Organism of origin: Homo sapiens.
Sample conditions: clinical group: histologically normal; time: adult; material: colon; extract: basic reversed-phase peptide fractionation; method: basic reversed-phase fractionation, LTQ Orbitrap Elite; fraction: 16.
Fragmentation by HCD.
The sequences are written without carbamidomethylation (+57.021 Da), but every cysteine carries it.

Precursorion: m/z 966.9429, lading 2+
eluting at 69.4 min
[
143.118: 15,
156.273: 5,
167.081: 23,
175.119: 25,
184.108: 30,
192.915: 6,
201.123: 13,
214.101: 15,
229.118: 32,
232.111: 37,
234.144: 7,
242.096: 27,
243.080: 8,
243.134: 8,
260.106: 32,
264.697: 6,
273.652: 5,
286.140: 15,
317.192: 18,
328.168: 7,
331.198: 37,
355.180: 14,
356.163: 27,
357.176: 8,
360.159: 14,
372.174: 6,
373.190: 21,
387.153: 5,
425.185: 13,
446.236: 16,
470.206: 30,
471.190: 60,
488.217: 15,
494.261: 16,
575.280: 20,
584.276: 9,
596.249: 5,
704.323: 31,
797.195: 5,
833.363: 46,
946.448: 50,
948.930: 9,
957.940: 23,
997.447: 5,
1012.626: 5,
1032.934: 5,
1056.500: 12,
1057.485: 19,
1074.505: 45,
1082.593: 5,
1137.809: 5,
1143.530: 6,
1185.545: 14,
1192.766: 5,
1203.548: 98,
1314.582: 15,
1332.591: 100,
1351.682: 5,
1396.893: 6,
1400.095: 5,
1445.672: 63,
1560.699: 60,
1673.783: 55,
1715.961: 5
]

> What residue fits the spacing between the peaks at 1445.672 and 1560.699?
The observed gap, 115.027, agrees with the residue mass of aspartate (D), 115.027.

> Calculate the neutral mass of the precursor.
1931.871 Da; that is (m/z − 1.00728) times 2.

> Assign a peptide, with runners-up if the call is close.
1) QMLDLEEQLEEEEAAR (0.99)

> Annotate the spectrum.
y1+ 175.12
internal-LD-CO 201.12
internal-LD 229.12
a2+ 232.11
b2-H2O+ 242.10
b2-NH3+ 243.08
internal-LE 243.13
b2+ 260.11
y3+ 317.19
b3-H2O+ 355.18
b3-NH3+ 356.16
internal-MLD 360.16
internal-LEE 372.17
b3+ 373.19
internal-EEQ 387.15
y4+ 446.24
b4-H2O+ 470.21
b4-NH3+ 471.19
b4+ 488.22
y5+ 575.28
b5-NH3+ 584.28
y6+ 704.32
y7+ 833.36
y8+ 946.45
precursor-H2O++ 957.94
y9-H2O+ 1056.50
y9-NH3+ 1057.49
y9+ 1074.51
y10-H2O+ 1185.55
y10+ 1203.55
y11-H2O+ 1314.58
y11+ 1332.59
y12+ 1445.67
y13+ 1560.70
y14+ 1673.78

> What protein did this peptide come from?
Myosin-11 (MYH11, P35749), residues 951 to 966.